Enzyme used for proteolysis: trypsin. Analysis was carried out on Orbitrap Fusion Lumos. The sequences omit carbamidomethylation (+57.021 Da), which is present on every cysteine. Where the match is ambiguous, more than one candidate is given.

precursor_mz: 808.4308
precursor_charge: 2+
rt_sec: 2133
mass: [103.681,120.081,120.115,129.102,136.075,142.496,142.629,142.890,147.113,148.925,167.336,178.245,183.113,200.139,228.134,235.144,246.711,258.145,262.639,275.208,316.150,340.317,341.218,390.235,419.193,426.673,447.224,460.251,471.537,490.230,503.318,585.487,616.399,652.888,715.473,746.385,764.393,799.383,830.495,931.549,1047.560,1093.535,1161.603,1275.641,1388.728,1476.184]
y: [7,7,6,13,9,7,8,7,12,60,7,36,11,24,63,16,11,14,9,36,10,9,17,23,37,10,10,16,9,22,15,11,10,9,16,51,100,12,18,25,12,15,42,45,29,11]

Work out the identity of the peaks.
y1 +K 147.113
y2 +K 275.208
y3 +D 390.235
y4 +L 503.318
y5 +L 616.399
y6 +V 715.473
y7 +D 830.495
y8 +T 931.549
y10 +DD 1161.603
y11 +N 1275.641
y12 +L 1388.728
b2 +IN 228.134
b3 +L 341.218
y1-H2O 129.102
a2 200.139
internal TDV 316.150

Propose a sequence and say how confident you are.
1. INLNDDTDVLLDKK, probability 99%

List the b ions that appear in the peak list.
b2 and b3.

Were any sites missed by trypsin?
The missed-cleavage count is 1, with no cut after K13.

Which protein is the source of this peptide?
Sodium-independent anion transporter (CUC04_05220, A0A2G9IGG2), residues 430 to 443; it is shared, with other genes numbering 10.